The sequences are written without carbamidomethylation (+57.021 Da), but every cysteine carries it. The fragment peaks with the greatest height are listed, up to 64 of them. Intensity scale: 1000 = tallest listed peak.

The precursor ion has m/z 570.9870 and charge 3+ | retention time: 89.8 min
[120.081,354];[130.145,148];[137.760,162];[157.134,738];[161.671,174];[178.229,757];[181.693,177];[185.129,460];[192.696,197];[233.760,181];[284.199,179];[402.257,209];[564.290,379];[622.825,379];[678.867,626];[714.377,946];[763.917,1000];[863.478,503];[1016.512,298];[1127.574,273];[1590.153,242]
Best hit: ALVALGAVDTALYAVGGK and a sodium ion in place of a proton (+21.982 Da), position not fixed by the fragments
Confidence: about even, 40%
Observed mass: 1709.939 Da
Peak assignments: 1016.51 y10, 678.87 y14++, 714.38 y15++ +A, 763.92 y16++ +V, 185.13 b2 +AL, 284.20 b3 +V, 157.13 a2

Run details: Proteins were proteolysed with trypsin. Setup: Orbitrap Fusion Lumos, HCD.